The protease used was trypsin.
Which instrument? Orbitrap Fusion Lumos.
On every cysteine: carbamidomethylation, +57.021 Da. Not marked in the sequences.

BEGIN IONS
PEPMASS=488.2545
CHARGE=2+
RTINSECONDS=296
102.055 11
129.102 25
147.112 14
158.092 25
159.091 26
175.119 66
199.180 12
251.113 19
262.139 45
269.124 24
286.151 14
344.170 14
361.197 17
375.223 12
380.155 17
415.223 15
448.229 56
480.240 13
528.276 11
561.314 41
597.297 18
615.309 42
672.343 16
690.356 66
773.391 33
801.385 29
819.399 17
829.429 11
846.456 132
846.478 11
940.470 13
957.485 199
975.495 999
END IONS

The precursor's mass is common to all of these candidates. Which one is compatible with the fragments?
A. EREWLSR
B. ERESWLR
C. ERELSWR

ERELSWR, choice C.

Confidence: very strong
Explained peaks:
| m/z | ion |
|---|---|
| 102.055 | a1 |
| 158.092 | y1-NH3 |
| 159.091 | Imm-W |
| 175.119 | y1 |
| 269.124 | b2-NH3 |
| 286.151 | b2 |
| 344.170 | y2-NH3 |
| 361.197 | y2 |
| 415.223 | y6-NH3(2+) |
| 448.229 | y3 |
| 528.276 | b4 |
| 561.314 | y4 |
| 597.297 | b5-H2O |
| 615.309 | b5 |
| 672.343 | y5-H2O |
| 690.356 | y5 |
| 773.391 | a6 |
| 801.385 | b6 |
| 829.429 | y6-NH3 |
| 846.456 | y6 |
| 975.495 | precursor |